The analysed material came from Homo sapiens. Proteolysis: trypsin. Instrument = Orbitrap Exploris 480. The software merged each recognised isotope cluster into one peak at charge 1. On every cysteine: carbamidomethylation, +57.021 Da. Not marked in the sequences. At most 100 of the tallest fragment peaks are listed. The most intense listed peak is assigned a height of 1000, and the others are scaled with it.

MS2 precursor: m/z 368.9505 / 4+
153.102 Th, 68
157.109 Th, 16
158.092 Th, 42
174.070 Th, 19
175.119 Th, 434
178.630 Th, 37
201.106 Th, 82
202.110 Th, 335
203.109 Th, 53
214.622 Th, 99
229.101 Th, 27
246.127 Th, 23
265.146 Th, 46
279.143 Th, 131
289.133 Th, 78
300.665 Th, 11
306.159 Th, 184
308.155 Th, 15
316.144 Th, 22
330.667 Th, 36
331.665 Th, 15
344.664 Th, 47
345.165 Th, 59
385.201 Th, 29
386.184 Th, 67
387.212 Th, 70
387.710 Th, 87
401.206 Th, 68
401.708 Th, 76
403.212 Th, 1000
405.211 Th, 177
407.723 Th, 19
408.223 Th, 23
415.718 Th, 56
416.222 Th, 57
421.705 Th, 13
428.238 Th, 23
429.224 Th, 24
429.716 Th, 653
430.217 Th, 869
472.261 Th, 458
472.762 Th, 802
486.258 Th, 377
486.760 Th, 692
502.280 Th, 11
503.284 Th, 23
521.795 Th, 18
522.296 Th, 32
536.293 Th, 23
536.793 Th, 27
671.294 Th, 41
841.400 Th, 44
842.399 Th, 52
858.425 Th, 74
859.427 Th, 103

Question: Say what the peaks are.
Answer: 175.119 is y1 +R | 306.159 is y2 +M | 403.212 is y3 +P | 202.110 is y3++ | 502.280 is y4 +V | 157.109 is b2++ +RR | 428.238 is b3 +D | 214.622 is b3++ | 279.143 is b4++ +E | 344.664 is b5++ +M | 401.206 is b6++ +L | 858.425 is b7 +G | 429.716 is b7++ | 486.258 is b8++ +L | 158.092 is y1-NH3 | 289.133 is y2-NH3 | 385.201 is y3-H2O | 386.184 is y3-NH3 | 671.294 is b5-NH3 | 841.400 is b7-NH3 | 201.106 is internal PM-CO | 229.101 is internal PM

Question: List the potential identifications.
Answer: RRDEMLGLVPMR [99%]

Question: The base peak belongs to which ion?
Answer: At m/z 403.212 the ion is y3, which denotes the last 3 residues (PMR), charge 1+.

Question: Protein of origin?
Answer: DNA repair protein RAD50 (RAD50, Q92878), residues 725 to 736.

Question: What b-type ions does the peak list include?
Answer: b2, b3, b4, b5, b6, b7 and b8.

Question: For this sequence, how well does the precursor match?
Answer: Compared with the calculated m/z (368.9511), the error amounts to -1.5 ppm.